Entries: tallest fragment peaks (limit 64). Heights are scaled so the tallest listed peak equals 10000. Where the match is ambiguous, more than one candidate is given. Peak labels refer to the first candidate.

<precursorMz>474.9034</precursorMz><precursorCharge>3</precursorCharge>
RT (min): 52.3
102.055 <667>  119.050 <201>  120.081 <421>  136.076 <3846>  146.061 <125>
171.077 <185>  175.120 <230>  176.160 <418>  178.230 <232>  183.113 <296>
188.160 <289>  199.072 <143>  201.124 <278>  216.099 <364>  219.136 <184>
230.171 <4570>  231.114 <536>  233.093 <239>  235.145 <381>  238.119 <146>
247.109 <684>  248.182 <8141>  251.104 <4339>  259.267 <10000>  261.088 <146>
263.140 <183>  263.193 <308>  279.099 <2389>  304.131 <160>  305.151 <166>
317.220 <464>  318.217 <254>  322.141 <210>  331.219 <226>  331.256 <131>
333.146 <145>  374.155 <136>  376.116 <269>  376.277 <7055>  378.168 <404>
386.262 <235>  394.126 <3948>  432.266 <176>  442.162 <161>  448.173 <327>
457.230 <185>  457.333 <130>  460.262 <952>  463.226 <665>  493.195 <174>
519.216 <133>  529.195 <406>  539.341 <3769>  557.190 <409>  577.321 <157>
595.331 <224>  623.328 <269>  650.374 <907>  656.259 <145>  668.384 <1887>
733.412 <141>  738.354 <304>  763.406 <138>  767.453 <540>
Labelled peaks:
102.055 → imm E
136.076 → imm Y
230.171 → whole tag
235.145 → internal-YV-CO
251.104 → a2
261.088 → b2-H2O
263.140 → internal-YV
279.099 → b2
376.116 → b3-H2O
376.277 → y1
378.168 → internal-DYV
394.126 → b3
442.162 → internal-YDY
529.195 → a4
539.341 → y2
557.190 → b4
650.374 → y3-H2O
656.259 → b5
668.384 → y3
767.453 → y4
Top hit: DYDYVVEYK[+229.1629] - 99%
Modifications: a TMT 6/10/11-plex tag on K9; Calculated monoisotopic mass: 1421.6918 Da; Matched intensity: 55%; Species: Bacillus subtilis; Neutral mass: 1421.688 Da; Order not shown by the fragments: D1-Y2

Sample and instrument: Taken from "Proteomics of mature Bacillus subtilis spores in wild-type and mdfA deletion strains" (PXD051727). The biological material was derived from Bacillus subtilis PY79. Experimental condition: strain: PY79; material: mature spores; extract: high pH reversed-phase peptide fraction; fraction: 1. The protease here was trypsin. The data come from Orbitrap Fusion.